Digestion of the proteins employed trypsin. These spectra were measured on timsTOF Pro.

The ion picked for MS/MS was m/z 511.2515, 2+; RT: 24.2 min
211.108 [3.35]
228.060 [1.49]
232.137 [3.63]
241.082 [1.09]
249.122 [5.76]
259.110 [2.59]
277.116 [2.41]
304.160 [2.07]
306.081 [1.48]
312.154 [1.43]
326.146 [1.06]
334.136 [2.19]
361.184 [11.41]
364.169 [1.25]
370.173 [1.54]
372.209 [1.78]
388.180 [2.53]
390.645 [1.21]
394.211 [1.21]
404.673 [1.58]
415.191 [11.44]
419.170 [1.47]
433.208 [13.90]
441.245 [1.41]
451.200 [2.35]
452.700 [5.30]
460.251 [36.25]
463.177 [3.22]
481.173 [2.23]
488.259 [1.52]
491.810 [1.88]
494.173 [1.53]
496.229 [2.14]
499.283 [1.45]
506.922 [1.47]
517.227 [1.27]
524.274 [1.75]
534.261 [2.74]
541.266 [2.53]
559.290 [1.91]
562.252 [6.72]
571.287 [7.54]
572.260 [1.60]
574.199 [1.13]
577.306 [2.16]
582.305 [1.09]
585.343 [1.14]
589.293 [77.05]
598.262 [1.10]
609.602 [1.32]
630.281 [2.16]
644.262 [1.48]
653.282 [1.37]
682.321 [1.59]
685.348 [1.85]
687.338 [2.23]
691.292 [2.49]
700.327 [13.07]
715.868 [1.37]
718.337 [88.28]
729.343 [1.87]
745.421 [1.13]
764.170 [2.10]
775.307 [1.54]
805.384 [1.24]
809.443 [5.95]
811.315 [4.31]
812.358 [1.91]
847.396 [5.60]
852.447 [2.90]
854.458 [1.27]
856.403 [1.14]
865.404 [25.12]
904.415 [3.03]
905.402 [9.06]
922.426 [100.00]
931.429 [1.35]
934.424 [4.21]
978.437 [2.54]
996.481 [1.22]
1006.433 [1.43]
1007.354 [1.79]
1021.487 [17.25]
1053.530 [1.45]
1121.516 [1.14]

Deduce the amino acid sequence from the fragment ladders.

Since the precursor at m/z 511.2515 has charge 2+, its neutral mass is 1020.488 Da.

y ladder from the C-terminus, baseline water + proton = 19.018:
y2 232.137: +213.119 = a mass that would fit G + R, or N + V
y3 361.184: +129.047 = E
y4 460.251: +99.067 = V
y5 589.293: +129.042 = E
y6 718.337: +129.044 = E
y7 865.404: +147.067 = F
y8 922.426: +57.022 = G
Remainder from the last y ion to MH+: 99.07 = V

The b series is read from the N-terminus and starts from a proton (1.007):
b ion 433.208: +432.201 = a gap, left open
b ion 562.252: +129.044 = E

What the steps support is VGFEEVE<213.119>; they leave the rest open.

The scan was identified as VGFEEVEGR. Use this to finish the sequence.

GR weighs 213.123, for the gap of 213.119.
The peptide's calculated mass is 1020.488 Da.

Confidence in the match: confident
Explained peaks:
- y2, 232.137
- int FE-CO, 249.122
- int FE-H2O, 259.110
- int FE, 277.116
- y3, 361.184
- b4, 433.208
- y4, 460.251
- b5, 562.252
- y5-H2O, 571.287
- y5, 589.293
- y6-H2O, 700.327
- y6, 718.337
- y7, 865.404
- y8-H2O, 904.415
- y8-NH3, 905.402
- y8, 922.426